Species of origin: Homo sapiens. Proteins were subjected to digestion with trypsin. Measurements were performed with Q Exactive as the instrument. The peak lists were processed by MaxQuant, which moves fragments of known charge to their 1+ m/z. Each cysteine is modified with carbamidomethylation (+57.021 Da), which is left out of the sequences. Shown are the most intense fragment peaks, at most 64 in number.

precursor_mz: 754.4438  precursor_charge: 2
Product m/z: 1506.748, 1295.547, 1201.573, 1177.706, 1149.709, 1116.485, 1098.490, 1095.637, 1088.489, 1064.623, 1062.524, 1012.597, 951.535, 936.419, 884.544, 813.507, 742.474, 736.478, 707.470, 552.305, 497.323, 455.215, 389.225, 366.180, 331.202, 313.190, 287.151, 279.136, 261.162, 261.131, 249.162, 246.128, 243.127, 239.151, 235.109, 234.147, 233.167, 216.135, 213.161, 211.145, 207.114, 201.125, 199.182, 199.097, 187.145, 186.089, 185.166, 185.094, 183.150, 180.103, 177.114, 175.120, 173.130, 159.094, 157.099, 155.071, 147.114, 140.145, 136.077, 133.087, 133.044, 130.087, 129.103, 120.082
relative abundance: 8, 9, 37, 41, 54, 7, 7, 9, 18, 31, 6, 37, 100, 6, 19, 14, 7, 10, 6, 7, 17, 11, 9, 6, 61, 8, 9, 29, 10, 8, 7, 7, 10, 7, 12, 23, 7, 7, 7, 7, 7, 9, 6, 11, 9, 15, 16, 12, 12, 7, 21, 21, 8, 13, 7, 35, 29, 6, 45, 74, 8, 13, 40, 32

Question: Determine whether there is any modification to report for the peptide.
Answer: No, none to report.

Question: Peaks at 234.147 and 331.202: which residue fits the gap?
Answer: It works out to 97.055, which fits proline (P) (residue mass 97.053).

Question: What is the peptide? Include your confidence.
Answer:
1. RIQVPIEDILPSK - secure, 99%

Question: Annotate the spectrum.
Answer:
129.10	y1-H2O+
130.09	y1-NH3+
147.11	y1+
216.14	y2-H2O+
234.15	y2+
313.19	y3-H2O+
331.20	y3+
455.22	int. PIED
497.32	b4+
707.47	b6+
951.54	b8+
1064.62	b9+
1149.71	a10+
1177.71	b10+